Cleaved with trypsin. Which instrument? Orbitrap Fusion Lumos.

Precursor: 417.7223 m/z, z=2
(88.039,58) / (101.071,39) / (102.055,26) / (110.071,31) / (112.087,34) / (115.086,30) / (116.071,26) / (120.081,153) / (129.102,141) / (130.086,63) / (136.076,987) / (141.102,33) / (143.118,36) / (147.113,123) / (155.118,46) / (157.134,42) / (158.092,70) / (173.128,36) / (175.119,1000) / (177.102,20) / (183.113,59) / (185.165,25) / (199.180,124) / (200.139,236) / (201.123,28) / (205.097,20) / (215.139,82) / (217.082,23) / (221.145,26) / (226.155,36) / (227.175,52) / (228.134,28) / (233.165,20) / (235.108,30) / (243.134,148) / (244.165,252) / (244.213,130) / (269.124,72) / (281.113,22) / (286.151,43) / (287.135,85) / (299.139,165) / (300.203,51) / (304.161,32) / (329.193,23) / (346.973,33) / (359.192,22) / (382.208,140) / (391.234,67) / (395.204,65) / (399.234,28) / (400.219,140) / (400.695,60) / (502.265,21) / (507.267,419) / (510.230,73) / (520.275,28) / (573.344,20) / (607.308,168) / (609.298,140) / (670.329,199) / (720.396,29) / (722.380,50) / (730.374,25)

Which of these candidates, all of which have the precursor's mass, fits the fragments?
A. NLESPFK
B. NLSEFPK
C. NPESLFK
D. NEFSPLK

Answer: B

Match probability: 0.99
Fragment annotation: y2+ = 244.165; a2+ = 200.139; y5+ = 607.308; imm(F) = 120.081; y1-H2O+ = 129.102; y1+ = 147.113; y3+ = 391.234; y1-NH3+ = 130.086; y2-H2O+ = 226.155; y5++ = 304.161; y6+ = 720.396; y4+ = 520.275; b2+ = 228.134; imm(E) = 102.055; y4-H2O+ = 502.265